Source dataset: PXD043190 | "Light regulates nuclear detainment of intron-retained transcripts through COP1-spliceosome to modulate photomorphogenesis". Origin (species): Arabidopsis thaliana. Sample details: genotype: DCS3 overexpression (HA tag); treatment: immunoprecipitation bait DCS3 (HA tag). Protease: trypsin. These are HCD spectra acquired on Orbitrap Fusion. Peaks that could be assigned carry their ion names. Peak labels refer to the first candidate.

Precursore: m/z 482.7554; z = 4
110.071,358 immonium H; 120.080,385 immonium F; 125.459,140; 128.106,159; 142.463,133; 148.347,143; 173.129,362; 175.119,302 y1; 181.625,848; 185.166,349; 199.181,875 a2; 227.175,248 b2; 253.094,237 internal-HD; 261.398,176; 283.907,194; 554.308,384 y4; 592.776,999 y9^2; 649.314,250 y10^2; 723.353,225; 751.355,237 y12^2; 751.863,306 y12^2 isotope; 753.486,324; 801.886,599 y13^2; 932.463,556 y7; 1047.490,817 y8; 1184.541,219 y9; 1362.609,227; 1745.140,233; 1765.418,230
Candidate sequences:
  ILVTGFLHDSYQHLER, 99%
Molecular formula: C88H134N24O25 | Theoretical neutral mass: 1926.9952 Da | Bond coverage: 9 of 15 | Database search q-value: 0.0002 | Precursor neutral mass: 1926.992 Da | Stretches of unproven order: G5-F6, S10-Q12, H13-E15